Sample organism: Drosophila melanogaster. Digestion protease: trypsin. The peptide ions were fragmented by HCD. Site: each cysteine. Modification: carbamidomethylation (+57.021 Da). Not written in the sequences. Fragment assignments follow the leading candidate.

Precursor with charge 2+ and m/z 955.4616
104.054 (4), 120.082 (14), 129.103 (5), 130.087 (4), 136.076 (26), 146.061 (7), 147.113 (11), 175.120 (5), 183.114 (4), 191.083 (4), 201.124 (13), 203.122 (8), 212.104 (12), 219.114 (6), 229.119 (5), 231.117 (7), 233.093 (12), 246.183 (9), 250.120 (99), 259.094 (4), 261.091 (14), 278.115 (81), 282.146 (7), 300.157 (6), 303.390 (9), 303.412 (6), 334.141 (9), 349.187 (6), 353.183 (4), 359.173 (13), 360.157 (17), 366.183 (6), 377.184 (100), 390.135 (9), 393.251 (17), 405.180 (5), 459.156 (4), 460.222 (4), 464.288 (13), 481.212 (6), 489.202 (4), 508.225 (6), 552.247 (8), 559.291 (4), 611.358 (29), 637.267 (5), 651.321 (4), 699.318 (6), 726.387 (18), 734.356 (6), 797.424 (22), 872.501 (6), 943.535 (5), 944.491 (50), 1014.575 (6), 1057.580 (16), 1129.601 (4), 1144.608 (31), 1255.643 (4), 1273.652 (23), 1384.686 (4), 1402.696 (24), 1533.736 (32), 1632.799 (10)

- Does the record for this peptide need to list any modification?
  No, there is none to report.

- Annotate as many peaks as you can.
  {"imm(M)": 104.05, "imm(F)": 120.08, "y1-H2O": 129.10, "y1-NH3": 130.09, "imm(Y)": 136.08, "y1": 147.11, "SI-H2O internal": 183.11, "SI internal": 201.12, "VM-CO internal": 203.12, "FA internal": 219.11, "VM internal": 231.12, "y2": 246.18, "a2": 250.12, "EE internal": 259.09, "b2-NH3": 261.09, "b2": 278.12, "FAD internal": 334.14, "a3": 349.19, "b3-H2O": 359.17, "b3-NH3": 360.16, "FAF internal": 366.18, "b3": 377.18, "MEE internal": 390.14, "y3": 393.25, "ADFA internal": 405.18, "y4": 464.29, "FADF internal": 481.21, "VMEE internal": 489.20, "b4": 508.23, "y5": 611.36, "b5": 637.27, "y6": 726.39, "y7": 797.42, "y8": 944.49, "y9": 1057.58, "y10": 1144.61, "y11-H2O": 1255.64, "y11": 1273.65, "y12-H2O": 1384.69, "y12": 1402.70, "y13": 1533.74, "y14": 1632.80}

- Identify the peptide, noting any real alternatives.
  NYVMEESIFADFAFVK [0.99]

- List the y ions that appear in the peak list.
  y1, y2, y3, y4, y5, y6, y7, y8, y9, y10, y11, y12, y13 and y14.

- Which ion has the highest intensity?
  m/z 377.184 is assigned as b3, that is, the first 3 residues (NYV), charge 1+.